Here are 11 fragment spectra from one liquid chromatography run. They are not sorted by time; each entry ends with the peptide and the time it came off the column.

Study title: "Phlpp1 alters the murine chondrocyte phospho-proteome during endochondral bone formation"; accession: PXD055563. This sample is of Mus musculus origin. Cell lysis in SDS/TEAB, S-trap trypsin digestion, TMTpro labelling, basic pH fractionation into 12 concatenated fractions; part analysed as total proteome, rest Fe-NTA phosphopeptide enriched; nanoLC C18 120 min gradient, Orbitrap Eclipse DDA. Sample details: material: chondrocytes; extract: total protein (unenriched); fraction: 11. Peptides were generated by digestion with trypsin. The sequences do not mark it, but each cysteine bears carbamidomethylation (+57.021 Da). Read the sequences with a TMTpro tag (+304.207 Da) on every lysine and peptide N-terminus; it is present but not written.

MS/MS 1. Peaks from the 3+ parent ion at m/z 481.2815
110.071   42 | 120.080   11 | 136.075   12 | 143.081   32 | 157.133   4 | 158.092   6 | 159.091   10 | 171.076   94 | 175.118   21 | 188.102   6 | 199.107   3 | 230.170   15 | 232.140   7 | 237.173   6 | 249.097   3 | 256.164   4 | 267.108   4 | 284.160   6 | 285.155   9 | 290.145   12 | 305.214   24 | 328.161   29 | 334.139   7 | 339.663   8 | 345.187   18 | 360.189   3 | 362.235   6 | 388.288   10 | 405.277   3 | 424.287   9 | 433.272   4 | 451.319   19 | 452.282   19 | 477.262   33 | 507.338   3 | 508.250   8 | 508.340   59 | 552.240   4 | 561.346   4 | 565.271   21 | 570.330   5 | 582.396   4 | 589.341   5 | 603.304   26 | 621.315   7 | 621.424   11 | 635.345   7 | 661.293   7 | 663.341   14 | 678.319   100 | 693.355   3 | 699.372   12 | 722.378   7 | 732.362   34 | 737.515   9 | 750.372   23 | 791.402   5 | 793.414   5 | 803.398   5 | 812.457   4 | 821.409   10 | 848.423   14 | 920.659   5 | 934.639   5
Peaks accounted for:
y_1 451.319
y_2 508.340
y_3 621.424
b_1 362.235
b_2 477.262
b_3 663.341
b_4 750.372
b_5 821.409
b_4-H2O 732.362
b_5-H2O 803.398
a_3 635.345
a_4 722.378
a_5 793.414
immonium W 159.091
whole tag 305.214
Matches:
- GDWSALGK	99%
RT (min): 77.6

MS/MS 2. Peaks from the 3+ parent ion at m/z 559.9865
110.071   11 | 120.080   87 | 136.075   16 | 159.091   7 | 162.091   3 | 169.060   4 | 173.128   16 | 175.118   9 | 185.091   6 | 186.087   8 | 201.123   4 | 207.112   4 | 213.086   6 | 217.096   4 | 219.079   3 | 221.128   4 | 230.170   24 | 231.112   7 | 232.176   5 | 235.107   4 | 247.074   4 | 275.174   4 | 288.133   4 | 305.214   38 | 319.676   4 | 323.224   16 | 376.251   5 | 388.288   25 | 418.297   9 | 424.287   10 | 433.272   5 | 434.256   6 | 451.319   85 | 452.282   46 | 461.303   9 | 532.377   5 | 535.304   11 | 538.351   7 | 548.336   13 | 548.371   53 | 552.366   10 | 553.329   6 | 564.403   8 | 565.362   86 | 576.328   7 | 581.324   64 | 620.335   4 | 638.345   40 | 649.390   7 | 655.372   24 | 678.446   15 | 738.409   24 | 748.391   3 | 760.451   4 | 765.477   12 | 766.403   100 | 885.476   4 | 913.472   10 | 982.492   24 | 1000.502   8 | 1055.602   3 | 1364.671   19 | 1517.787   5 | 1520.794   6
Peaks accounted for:
y_1 451.319
y_2 565.362
y_3 678.446
y_4 765.477
b_1 452.282
b_2 581.324
b_3 638.345
b_4 766.403
b_5 913.472
b_6 1000.502
y_2-NH3 548.336
b_3-H2O 620.335
b_4-H2O 748.391
b_6-H2O 982.492
a_1 424.287
a_2 553.329
a_4 738.409
a_5 885.476
SI-CO internal 173.128
GQ internal 186.087
SI internal 201.123
FS-CO internal 207.112
FS-H2O internal 217.096
FS internal 235.107
immonium F 120.080
whole tag 305.214
Matches:
- FEGQFSINK	99%
RT (min): 84.9

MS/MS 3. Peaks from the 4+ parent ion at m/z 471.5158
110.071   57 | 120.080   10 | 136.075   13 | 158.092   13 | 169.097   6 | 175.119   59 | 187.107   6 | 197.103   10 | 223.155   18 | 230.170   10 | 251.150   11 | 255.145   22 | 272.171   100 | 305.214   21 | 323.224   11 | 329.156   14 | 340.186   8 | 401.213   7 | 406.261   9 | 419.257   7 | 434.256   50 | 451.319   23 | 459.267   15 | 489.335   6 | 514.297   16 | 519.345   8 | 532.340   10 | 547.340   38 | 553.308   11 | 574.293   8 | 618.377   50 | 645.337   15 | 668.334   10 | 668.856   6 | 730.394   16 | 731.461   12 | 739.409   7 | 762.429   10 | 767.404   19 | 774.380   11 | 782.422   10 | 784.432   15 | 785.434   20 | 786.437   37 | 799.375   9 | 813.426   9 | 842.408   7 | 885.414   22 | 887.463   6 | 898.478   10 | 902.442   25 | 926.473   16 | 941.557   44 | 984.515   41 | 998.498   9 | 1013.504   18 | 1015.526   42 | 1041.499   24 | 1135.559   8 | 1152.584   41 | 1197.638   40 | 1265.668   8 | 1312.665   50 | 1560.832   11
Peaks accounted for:
y_1 175.119
y_4 459.267
y_5 574.293
y_6 730.394
y_8 902.442
y_9 1015.526
y_10 1152.584
y_11 1265.668
y_12++ 668.856
b_1 434.256
b_2 547.340
b_3 618.377
b_4 731.461
y_1-NH3 158.092
y_8-NH3 885.414
y_9-NH3 998.498
y_10-NH3 1135.559
a_1 406.261
a_2 519.345
GDR internal 329.156
immonium H 110.071
whole tag 305.214
Matches:
- EIAIHIGDRDNAVR	99%
RT (min): 61.4

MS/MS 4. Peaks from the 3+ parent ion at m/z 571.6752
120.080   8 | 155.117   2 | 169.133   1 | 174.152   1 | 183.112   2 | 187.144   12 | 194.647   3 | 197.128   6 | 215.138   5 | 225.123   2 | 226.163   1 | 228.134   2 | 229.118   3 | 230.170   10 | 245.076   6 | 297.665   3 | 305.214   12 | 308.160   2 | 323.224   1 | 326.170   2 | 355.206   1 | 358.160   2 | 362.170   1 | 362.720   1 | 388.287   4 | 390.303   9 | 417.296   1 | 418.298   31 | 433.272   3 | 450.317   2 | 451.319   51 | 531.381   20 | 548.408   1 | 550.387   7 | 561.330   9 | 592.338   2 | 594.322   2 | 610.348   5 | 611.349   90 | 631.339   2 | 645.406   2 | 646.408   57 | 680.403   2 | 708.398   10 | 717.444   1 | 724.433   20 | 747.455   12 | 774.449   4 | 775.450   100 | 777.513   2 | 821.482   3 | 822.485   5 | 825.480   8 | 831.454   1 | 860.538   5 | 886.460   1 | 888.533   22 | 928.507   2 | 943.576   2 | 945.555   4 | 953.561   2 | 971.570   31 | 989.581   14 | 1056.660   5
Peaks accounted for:
y_1 451.319
y_1++ 226.163
y_2 611.349
y_3 724.433
y_3++ 362.720
y_4 825.480
b_1 418.298
b_2 531.381
b_3 646.408
b_4 775.450
b_5 888.533
b_6 989.581
y_2-NH3 594.322
y_2-NH3++ 297.665
b_6-H2O 971.570
a_1 390.303
a_4 747.455
a_5 860.538
LT-CO internal 187.144
LT-H2O internal 197.128
LT internal 215.138
LD internal 229.118
DE internal 245.076
LDE internal 358.160
whole tag 305.214
Matches:
- ILDELTLCK	99%
RT (min): 108.8

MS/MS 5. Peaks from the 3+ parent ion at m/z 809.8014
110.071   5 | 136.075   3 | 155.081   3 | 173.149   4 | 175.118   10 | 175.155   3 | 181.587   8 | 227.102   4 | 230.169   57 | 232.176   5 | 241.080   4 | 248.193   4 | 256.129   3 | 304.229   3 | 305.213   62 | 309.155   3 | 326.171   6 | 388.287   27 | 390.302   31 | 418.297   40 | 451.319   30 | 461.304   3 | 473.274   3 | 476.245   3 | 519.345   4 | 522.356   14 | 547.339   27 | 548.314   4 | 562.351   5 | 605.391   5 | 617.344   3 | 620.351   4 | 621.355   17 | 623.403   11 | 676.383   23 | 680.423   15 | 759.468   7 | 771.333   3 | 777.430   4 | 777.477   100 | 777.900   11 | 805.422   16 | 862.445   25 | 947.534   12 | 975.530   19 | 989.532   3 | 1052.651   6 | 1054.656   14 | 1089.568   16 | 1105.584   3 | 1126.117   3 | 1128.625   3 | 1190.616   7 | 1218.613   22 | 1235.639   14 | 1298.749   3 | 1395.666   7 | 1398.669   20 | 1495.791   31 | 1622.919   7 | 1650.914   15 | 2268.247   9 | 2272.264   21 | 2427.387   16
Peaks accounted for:
y_1 451.319
y_2 522.356
y_3 623.403
y_4 680.423
y_5 777.477
y_6++ 605.391
b_1 418.297
b_2 547.339
b_3 676.383
b_4 805.422
b_5 862.445
b_6 975.530
b_7 1089.568
b_8 1218.613
b_9 1650.914
y_5-H2O 759.468
a_1 390.302
a_2 519.345
a_4 777.430
a_6 947.534
a_8 1190.616
a_9 1622.919
precursor 2427.387
PG internal 155.081
PGT internal 256.129
EK internal 562.351
whole tag 305.213
Matches:
- IEEEGLNEKPGTAK	99%
RT (min): 65.2

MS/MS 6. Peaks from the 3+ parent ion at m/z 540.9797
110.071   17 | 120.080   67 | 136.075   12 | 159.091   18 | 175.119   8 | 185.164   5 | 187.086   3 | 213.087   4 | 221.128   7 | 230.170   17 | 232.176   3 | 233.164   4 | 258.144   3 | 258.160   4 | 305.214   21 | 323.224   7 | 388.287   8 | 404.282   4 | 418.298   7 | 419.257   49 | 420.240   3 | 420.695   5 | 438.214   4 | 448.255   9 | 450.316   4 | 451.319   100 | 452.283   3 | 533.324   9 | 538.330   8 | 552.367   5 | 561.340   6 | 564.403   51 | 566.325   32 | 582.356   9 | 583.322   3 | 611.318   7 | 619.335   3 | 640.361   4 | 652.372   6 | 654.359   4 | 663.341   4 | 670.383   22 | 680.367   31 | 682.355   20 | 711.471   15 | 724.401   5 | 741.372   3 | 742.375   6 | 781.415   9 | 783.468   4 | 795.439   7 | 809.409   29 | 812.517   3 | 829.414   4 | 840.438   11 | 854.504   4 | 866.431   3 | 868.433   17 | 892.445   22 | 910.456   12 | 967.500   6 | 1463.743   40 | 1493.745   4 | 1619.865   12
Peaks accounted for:
y_1 451.319
y_2 564.403
y_3 711.471
y_4 812.517
b_1 419.257
b_2 566.325
b_3 680.367
b_4 809.409
b_5 910.456
b_3-NH3 663.341
b_5-H2O 892.445
a_2 538.330
a_3 652.372
a_4 781.415
immonium F 120.080
whole tag 305.214
Matches:
- NFNETFLK	99%
RT (min): 87.1

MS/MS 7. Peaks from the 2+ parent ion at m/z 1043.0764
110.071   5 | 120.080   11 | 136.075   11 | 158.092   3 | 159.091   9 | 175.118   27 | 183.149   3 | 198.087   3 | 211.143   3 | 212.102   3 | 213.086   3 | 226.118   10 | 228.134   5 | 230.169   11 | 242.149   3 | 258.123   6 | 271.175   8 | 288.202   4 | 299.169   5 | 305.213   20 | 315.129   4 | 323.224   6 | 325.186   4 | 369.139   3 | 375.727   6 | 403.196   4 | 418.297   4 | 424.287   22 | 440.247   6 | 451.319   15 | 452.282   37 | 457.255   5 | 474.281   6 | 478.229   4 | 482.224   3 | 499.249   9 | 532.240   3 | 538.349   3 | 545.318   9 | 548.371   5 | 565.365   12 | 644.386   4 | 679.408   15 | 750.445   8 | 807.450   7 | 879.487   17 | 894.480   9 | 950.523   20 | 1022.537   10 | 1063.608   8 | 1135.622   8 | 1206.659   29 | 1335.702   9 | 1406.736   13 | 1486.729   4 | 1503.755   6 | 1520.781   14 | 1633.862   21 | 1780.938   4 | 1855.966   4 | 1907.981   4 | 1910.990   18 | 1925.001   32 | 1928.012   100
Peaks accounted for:
y_1 175.118
y_2 288.202
y_3 474.281
y_4 545.318
y_5 644.386
y_6 807.450
y_7 894.480
y_8 1022.537
y_9 1135.622
y_10 1206.659
y_11 1335.702
y_12 1406.736
y_13 1520.781
y_14 1633.862
b_1 452.282
b_2 565.365
b_3 679.408
b_4 750.445
b_5 879.487
b_6 950.523
b_7 1063.608
y_1-NH3 158.092
y_2-NH3 271.175
y_3-NH3 457.255
y_13-NH3 1503.755
a_1 424.287
LN internal 228.134
LQ internal 242.149
AW internal 258.123
LNA internal 299.169
NAE internal 315.129
QSYV internal 478.229
immonium F 120.080
immonium Y 136.075
immonium W 159.091
whole tag 305.213
Matches:
- FLNAEALQSYVAWLR	99%
RT (min): 127.1

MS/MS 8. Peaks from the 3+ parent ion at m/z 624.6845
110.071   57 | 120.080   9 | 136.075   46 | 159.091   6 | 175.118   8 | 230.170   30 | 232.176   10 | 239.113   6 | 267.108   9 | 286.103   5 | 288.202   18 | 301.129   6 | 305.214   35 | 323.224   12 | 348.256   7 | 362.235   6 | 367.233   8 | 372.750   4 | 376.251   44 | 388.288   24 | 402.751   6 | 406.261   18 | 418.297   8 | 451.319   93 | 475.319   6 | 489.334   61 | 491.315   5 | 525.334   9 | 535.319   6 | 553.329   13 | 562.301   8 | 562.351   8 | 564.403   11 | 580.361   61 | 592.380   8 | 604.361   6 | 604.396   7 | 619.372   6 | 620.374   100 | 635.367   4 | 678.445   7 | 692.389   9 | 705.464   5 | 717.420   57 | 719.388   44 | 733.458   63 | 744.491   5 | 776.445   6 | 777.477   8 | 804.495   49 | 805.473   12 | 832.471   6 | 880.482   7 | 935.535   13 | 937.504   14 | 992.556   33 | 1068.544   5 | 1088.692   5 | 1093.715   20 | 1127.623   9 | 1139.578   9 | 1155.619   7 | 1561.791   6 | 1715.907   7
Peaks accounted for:
y_1 451.319
y_2 580.361
y_3 717.420
y_4 880.482
y_5 937.504
y_6 1068.544
y_7 1139.578
b_1 376.251
b_2 489.334
b_3 620.374
b_4 733.458
b_5 804.495
b_6 935.535
b_7 992.556
b_8 1155.619
y_2-H2O 562.351
a_1 348.256
a_3 592.380
a_4 705.464
a_8 1127.623
HE-CO internal 239.113
HE internal 267.108
YH internal 301.129
immonium H 110.071
immonium Y 136.075
whole tag 305.214
Matches:
- ALMLAMGYHEK	99%
RT (min): 88.6

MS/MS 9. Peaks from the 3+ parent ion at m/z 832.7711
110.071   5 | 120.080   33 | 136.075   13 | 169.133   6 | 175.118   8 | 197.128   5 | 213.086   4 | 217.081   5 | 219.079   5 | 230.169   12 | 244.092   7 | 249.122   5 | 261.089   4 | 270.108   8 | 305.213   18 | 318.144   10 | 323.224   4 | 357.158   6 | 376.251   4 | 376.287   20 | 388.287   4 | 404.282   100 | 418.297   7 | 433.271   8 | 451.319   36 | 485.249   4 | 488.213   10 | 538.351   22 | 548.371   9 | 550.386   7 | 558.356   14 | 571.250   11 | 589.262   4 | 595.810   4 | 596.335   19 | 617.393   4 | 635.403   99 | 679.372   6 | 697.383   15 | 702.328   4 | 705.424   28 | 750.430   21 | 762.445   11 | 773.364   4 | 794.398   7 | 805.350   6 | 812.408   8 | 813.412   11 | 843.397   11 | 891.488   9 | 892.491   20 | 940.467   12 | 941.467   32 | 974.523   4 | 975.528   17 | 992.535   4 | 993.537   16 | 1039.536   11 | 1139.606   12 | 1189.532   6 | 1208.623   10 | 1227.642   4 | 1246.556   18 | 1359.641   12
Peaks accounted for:
y_1 451.319
y_2 538.351
y_3 635.403
y_4 750.430
b_1 404.282
b_3 558.356
b_4 705.424
b_5 762.445
b_6 891.488
b_7 992.535
b_8 1139.606
y_3-H2O 617.393
y_11-H2O++ 794.398
b_7-H2O 974.523
b_9-H2O 1208.623
a_1 376.287
DP internal 213.086
SM internal 219.079
TF internal 249.122
ME internal 261.089
PGFGE internal 488.213
PGFGET internal 589.262
immonium F 120.080
whole tag 305.213
Matches:
- VPGFGETFSMEFLDPSK	99%
Probably mixed in: AGYTDQVVIGMDVAASEFYR, charge 3, m/z 832.75; its peaks: y_1 175.118, b_2 433.271, y_3 485.249, b_3 596.335, b_4 697.383, b_5 812.408, y_7 843.397, b_6 940.467, b_7 1039.536
RT (min): 121.4

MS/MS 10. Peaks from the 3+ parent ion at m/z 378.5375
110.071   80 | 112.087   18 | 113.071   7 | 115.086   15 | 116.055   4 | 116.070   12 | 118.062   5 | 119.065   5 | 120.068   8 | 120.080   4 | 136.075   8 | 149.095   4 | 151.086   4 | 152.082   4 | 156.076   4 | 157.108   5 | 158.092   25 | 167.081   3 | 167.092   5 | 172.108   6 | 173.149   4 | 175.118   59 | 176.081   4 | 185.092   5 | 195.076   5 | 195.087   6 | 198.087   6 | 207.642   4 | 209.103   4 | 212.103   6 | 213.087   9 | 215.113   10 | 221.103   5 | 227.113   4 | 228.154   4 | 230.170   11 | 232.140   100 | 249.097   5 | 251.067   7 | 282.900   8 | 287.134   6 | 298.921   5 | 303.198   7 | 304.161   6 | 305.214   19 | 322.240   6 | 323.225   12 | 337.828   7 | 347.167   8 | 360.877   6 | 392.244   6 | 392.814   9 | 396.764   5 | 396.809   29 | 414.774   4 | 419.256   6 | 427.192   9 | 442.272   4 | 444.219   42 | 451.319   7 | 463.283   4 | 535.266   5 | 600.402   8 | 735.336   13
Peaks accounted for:
y_1 175.118
y_2 232.140
y_3 347.167
y_4 444.219
b_1 419.256
y_1-H2O 157.108
y_1-NH3 158.092
y_2-NH3 215.113
y_4-NH3 427.192
immonium R-NH3 112.087
whole tag 305.214
Matches:
- NRDPDGR	95%
RT (min): 12.5

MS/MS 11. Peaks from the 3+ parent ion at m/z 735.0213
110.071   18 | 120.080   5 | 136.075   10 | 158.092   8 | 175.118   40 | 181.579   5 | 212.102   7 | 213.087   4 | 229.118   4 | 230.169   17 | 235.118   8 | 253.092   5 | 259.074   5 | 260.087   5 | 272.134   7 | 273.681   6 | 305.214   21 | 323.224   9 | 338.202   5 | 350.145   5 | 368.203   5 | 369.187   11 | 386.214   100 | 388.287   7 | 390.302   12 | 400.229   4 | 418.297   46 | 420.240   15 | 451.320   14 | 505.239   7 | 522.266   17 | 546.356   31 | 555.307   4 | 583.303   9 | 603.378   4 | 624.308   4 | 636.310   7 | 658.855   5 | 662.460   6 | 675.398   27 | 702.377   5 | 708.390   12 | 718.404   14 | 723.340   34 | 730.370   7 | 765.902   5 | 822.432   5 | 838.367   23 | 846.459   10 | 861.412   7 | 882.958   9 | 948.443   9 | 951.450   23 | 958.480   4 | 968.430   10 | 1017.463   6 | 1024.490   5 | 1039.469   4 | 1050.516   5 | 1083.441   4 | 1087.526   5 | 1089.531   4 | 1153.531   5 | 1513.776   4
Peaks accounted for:
y_1 175.118
y_4 522.266
y_5 636.310
y_6 723.340
y_7 838.367
y_8 951.450
y_9 1050.516
b_1 418.297
b_2 546.356
b_3 675.398
b_4 822.432
b_6 1024.490
b_7 1153.531
y_1-NH3 158.092
y_4-NH3 505.239
b_7-CH4SO 1089.531
a_1 390.302
NP internal 212.102
EV internal 229.118
immonium Y 136.075
whole tag 305.214
Matches:
- IQEM[+15.9949]SDEVLDSNPYSR	99%
Probably mixed in: LQGDQINTPHDVLVEYQQRPQR, charge 4, m/z 735.39; its peaks: y_3 400.229, b_3 603.378, b_4 718.404, b_5 846.459
RT (min): 71.7